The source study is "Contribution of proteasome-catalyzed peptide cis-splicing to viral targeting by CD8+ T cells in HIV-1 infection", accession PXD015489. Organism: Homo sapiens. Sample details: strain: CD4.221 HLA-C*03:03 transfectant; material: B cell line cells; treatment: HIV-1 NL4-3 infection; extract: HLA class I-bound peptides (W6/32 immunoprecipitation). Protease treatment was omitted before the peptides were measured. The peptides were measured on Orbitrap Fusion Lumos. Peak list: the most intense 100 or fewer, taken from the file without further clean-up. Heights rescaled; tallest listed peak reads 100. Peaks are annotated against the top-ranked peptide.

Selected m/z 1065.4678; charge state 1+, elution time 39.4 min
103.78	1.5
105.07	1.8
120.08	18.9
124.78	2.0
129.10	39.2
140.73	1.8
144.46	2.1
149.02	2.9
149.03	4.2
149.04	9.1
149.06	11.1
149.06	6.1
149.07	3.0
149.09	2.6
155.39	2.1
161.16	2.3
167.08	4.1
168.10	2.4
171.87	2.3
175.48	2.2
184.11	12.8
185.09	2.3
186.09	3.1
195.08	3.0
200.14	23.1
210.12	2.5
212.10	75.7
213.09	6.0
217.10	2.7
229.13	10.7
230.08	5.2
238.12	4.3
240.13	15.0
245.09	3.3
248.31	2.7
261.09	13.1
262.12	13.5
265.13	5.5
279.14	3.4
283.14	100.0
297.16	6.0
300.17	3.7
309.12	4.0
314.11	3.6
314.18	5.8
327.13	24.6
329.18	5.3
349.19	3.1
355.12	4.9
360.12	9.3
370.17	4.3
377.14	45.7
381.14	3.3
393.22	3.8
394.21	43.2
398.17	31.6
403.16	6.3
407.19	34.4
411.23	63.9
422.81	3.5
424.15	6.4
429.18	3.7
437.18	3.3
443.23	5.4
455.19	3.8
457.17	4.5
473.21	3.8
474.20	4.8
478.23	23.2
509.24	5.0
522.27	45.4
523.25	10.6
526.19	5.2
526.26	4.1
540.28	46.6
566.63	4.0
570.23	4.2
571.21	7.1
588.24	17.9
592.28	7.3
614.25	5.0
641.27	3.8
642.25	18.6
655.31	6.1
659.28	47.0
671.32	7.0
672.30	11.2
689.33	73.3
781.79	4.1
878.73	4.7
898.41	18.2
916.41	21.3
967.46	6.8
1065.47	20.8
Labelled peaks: y(3) at 407.19, y(4) at 478.23, y(5) at 592.28, y(6) at 689.33, b(2) at 262.12, b(3) at 377.14, b(4) at 474.20, b(5) at 588.24, b(6) at 659.28, b(8) at 916.41, y(2)-18 at 261.09, y(6)-18 at 671.32, y(6)-17 at 672.30, b(4)-17 at 457.17, b(5)-18 at 570.23, b(5)-17 at 571.21, b(6)-18 at 641.27, b(6)-17 at 642.25, b(8)-18 at 898.41, precursor at 1065.47, PNA internal at 283.14, NAK internal at 314.18, NDP internal at 327.13, AKE internal at 329.18, DPNA internal at 398.17, PNAK internal at 411.23, NAKE internal at 443.23, PNAKE internal at 540.28, imm F at 120.08
Interpretation: FNDPNAKEM (99%)
Formula: C45H68N12O16S; Monoisotopic mass: 1064.4597 Da; Precursor mass error: +0.8 ppm; Intensity explained: 58%; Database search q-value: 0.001; Measured neutral mass: 1064.461 Da; Stretches of unproven order: F1-N2, K7-E8